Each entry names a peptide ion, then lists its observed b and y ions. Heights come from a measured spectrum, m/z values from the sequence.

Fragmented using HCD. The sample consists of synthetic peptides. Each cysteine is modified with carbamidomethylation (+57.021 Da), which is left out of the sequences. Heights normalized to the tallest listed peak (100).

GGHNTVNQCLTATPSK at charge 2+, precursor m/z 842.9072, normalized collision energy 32
> 1433.705 (15) y(13)
> 1354.617 (16) b(13)
> 1319.662 (16) y(12)
> 1253.569 (8) b(12)
> 1218.615 (13) y(11)
> 1182.532 (2) b(11)
> 1119.546 (29) y(10)
> 1081.484 (7) b(10)
> 1005.503 (8) y(9)
> 968.400 (3) b(9)
> 877.445 (10) y(8)
> 814.396 (2) y(15)^2
> 808.370 (9) b(8)
> 785.886 (14) y(14)^2
> 717.414 (2) y(7)
> 680.311 (6) b(7)
> 604.330 (11) y(6)
> 591.770 (2) b(11)^2
> 566.268 (16) b(6)
> 503.282 (3) y(5)
> 484.704 (3) b(9)^2
> 467.200 (18) b(5)
> 432.245 (25) y(4)
> 366.152 (23) b(4)
> 331.198 (100) y(3)
> 252.109 (44) b(3)
> 234.145 (17) y(2)
> 147.113 (12) y(1)

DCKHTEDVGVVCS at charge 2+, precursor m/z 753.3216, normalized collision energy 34
> 1240.563 (8) b(11)
> 1141.494 (27) b(10)
> 1042.426 (22) b(9)
> 985.404 (12) b(8)
> 886.336 (10) b(7)
> 771.309 (7) b(6)
> 642.266 (7) b(5)
> 620.785 (3) b(11)^2
> 571.251 (22) b(10)^2
> 541.219 (2) b(4)
> 521.717 (29) b(9)^2
> 493.206 (8) b(8)^2
> 443.672 (6) b(7)^2
> 404.160 (2) b(3)
> 365.149 (14) y(3)
> 276.065 (6) b(2)
> 266.081 (100) y(2)
> 106.050 (4) y(1)

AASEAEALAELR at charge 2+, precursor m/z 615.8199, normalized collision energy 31
> 1088.558 (35) y(10)
> 1001.526 (21) y(9)
> 872.484 (100) y(8)
> 801.446 (95) y(7)
> 672.404 (95) y(6)
> 630.273 (6) b(7)
> 601.367 (67) y(5)
> 559.236 (9) b(6)
> 544.783 (3) y(10)^2
> 488.283 (73) y(4)
> 436.745 (2) y(8)^2
> 430.193 (11) b(5)
> 417.246 (29) y(3)
> 359.156 (24) b(4)
> 288.203 (44) y(2)
> 230.114 (27) b(3)
> 175.119 (36) y(1)
> 143.081 (45) b(2)

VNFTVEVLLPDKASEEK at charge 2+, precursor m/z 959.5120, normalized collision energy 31
> 1557.837 (11) y(14)
> 1456.789 (11) y(13)
> 1357.721 (33) y(12)
> 1228.678 (26) y(11)
> 1129.610 (48) y(10)
> 1016.526 (37) y(9)
> 903.442 (100) y(8)
> 902.498 (7) b(8)
> 852.956 (11) y(15)^2
> 789.414 (11) b(7)
> 691.362 (19) y(6)
> 690.346 (15) b(6)
> 563.267 (7) y(5)
> 561.303 (7) b(5)
> 492.230 (11) y(4)
> 462.235 (11) b(4)
> 361.187 (11) b(3)
> 276.155 (7) y(2)
> 214.119 (30) b(2)
> 147.113 (19) y(1)

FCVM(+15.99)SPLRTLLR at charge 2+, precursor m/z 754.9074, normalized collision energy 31
> 1334.696 (19) b(11)
> 1221.612 (7) b(10)
> 868.573 (3) y(7)
> 681.373 (6) y(11)^2
> 667.852 (4) b(11)^2
> 611.310 (5) b(10)^2
> 601.358 (8) y(10)^2
> 554.210 (6) b(4)
> 502.335 (9) y(4)
> 478.306 (14) y(8)^2
> 434.790 (24) y(7)^2
> 407.175 (20) b(3)
> 401.287 (7) y(3)
> 308.106 (66) b(2)
> 288.203 (6) y(2)
> 175.119 (100) y(1)

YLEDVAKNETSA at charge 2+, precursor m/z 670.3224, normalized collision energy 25
> 1250.590 (1) b(11)
> 1176.574 (7) y(11)
> 1163.558 (29) b(10)
> 1063.490 (100) y(10)
> 1062.510 (20) b(9)
> 934.448 (44) y(9)
> 933.468 (4) b(8)
> 819.425 (24) b(7)
> 720.352 (67) y(7)
> 691.330 (14) b(6)
> 649.315 (29) y(6)
> 625.799 (11) b(11)^2
> 620.293 (21) b(5)
> 588.791 (5) y(11)^2
> 582.283 (17) b(10)^2
> 532.249 (13) y(10)^2
> 531.759 (9) b(9)^2
> 521.224 (30) b(4)
> 406.197 (21) b(3)
> 278.135 (10) y(3)
> 277.155 (90) b(2)
> 177.087 (56) y(2)

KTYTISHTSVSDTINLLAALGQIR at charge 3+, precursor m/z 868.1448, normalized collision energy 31
> 1484.843 (3) y(14)
> 1421.691 (3) b(13)
> 1397.811 (2) y(13)
> 1320.643 (4) b(12)
> 1282.784 (3) y(12)
> 1214.658 (2) b(23)^2
> 1205.616 (3) b(11)
> 1181.736 (3) y(11)
> 1118.584 (5) b(10)
> 1068.652 (33) y(10)
> 1019.516 (2) b(9)
> 973.515 (5) b(18)^2
> 954.609 (16) y(9)
> 937.997 (3) b(17)^2
> 932.484 (4) b(8)
> 881.455 (16) b(16)^2
> 841.525 (61) y(8)
> 831.436 (7) b(7)
> 824.912 (28) b(15)^2
> 767.891 (12) b(14)^2
> 728.441 (100) y(7)
> 711.349 (22) b(13)^2
> 694.377 (3) b(6)
> 660.825 (13) b(12)^2
> 657.404 (52) y(6)
> 607.345 (6) b(5)
> 603.312 (2) b(11)^2
> 586.367 (25) y(5)
> 559.796 (2) b(10)^2
> 510.261 (2) b(9)^2
> 473.283 (39) y(4)
> 466.745 (3) b(8)^2
> 416.262 (3) y(3)
> 288.203 (3) y(2)
> 230.150 (4) b(2)
> 175.119 (14) y(1)

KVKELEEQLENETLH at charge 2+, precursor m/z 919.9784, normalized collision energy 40
> 1097.620 (2) b(9)
> 984.536 (3) b(8)
> 856.477 (2) b(7)
> 855.421 (2) y(7)
> 742.337 (4) y(6)
> 727.435 (3) b(6)
> 613.294 (5) y(5)
> 598.392 (2) b(5)
> 499.251 (2) y(4)
> 485.308 (2) b(4)
> 370.208 (7) y(3)
> 356.266 (3) b(3)
> 269.161 (17) y(2)
> 228.171 (8) b(2)
> 156.077 (100) y(1)

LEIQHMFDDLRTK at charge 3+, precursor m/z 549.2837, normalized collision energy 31
> 1162.567 (16) y(9)
> 1129.498 (2) b(9)
> 1025.508 (23) y(8)
> 894.468 (29) y(7)
> 766.880 (71) y(12)^2
> 752.376 (3) b(6)
> 747.400 (15) y(6)
> 702.359 (100) y(11)^2
> 645.817 (15) y(10)^2
> 632.373 (13) y(5)
> 621.336 (5) b(5)
> 581.787 (56) y(9)^2
> 517.346 (31) y(4)
> 513.258 (4) y(8)^2
> 447.738 (3) y(7)^2
> 404.262 (4) y(3)
> 374.203 (1) y(6)^2
> 356.218 (3) b(3)
> 316.690 (5) y(5)^2
> 311.171 (2) b(5)^2
> 259.176 (11) y(4)^2
> 248.160 (2) y(2)
> 243.134 (47) b(2)
> 147.113 (2) y(1)

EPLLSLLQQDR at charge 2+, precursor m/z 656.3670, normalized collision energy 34
> 1085.631 (12) y(9)
> 972.547 (29) y(8)
> 859.463 (100) y(7)
> 772.431 (34) y(6)
> 659.347 (43) y(5)
> 591.846 (1) y(10)^2
> 546.263 (28) y(4)
> 540.303 (1) b(5)
> 453.271 (3) b(4)
> 418.204 (9) y(3)
> 340.187 (4) b(3)
> 290.146 (4) y(2)
> 227.103 (4) b(2)
> 175.119 (17) y(1)

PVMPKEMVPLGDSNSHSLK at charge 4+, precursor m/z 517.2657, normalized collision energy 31
> 1154.580 (3) y(11)
> 1057.527 (7) y(10)
> 944.443 (27) y(9)
> 912.468 (10) b(8)
> 887.422 (4) y(8)
> 869.943 (2) y(16)^2
> 813.400 (10) b(7)
> 772.395 (7) y(7)
> 685.363 (4) y(6)
> 682.359 (6) b(6)
> 657.001 (1) y(18)^3
> 647.830 (1) b(12)^2
> 627.328 (5) y(12)^2
> 623.978 (5) y(17)^3
> 580.298 (8) y(16)^3
> 577.794 (100) y(11)^2
> 571.320 (5) y(5)
> 553.317 (3) b(5)
> 547.947 (1) y(15)^3
> 529.267 (17) y(10)^2
> 505.264 (4) b(9)^2
> 484.288 (5) y(4)
> 472.725 (20) y(9)^2
> 456.738 (13) b(8)^2
> 444.215 (3) y(8)^2
> 425.222 (2) b(4)
> 407.204 (14) b(7)^2
> 386.701 (10) y(7)^2
> 385.532 (44) y(11)^3
> 347.229 (7) y(3)
> 343.185 (1) y(6)^2
> 341.683 (6) b(6)^2
> 328.169 (12) b(3)
> 286.164 (1) y(5)^2
> 277.162 (1) b(5)^2
> 260.197 (3) y(2)
> 197.128 (34) b(2)
> 147.113 (8) y(1)